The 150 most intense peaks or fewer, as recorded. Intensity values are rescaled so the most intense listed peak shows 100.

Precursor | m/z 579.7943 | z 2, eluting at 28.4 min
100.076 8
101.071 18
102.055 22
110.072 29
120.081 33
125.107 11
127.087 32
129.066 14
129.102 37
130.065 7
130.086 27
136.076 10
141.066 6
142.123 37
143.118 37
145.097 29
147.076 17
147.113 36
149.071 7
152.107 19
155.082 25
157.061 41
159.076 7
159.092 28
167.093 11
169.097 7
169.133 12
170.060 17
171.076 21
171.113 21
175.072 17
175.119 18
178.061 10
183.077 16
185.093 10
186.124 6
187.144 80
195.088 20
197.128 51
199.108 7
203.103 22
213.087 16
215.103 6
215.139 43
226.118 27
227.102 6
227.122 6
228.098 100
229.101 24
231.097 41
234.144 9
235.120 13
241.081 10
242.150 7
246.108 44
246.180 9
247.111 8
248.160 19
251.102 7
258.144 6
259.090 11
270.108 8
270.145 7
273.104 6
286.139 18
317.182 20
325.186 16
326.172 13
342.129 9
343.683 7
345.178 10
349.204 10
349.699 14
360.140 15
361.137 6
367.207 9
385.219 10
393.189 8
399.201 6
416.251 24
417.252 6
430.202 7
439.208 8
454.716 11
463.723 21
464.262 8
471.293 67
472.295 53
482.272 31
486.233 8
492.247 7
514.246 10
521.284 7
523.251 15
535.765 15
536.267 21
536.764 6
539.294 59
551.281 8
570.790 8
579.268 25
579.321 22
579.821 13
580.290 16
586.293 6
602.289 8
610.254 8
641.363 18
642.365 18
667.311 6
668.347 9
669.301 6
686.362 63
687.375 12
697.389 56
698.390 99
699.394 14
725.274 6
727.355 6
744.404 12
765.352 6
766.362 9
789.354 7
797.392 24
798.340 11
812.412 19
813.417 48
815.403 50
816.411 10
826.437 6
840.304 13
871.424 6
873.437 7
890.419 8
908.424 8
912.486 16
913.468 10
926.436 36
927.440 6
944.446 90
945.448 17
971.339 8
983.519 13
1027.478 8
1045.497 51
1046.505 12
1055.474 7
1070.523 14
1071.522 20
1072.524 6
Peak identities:
ion	m/z
imm E	102.055
imm H	110.072
imm F	120.081
y1-H2O+	129.102
y1-NH3+	130.086
y1+	147.113
a2+	187.144
b2-H2O+	197.128
b2+	215.139
y2+	248.160
b3-H2O+	326.172
internal TEE-H2O	342.129
y6++	343.683
internal TEE	360.140
y3-H2O+	367.207
y3+	385.219
internal GPHT	393.189
y7-H2O++	399.201
internal FGPH	439.208
y8-H2O++	463.723
y4-H2O+	464.262
y4+	482.272
y9-H2O++	514.246
y5-H2O+	521.284
y9++	523.251
y5+	539.294
precursor-H2O++	570.790
y6-H2O+	668.347
y6+	686.362
y7-H2O+	797.392
y7+	815.403
y7+ iso1	816.411
y8-H2O+	926.436
y8-H2O+ iso1	927.440
y8+	944.446
y8+ iso1	945.448
y9-H2O+	1027.478
y9+	1045.497
y9+ iso1	1046.505
Proposed sequence: LTEEFGPHTK
Confidence: very strong, 99%
PTMs: none
Calculated monoisotopic mass: 1157.5717 Da
Precursor error: +2.0 ppm
Bonds covered: 9 of 9
From protein: Nck-associated protein 1-like (NCKAP1L, P55160)
Order taken from the database: none

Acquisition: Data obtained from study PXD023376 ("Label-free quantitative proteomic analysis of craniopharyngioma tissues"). The sample under study is from Homo sapiens. Sample details: material: tumor tissue; clinical group: papillary craniopharyngioma. The proteins had been digested by trypsin. Mass spectrometer Q Exactive Plus, fragmentation HCD.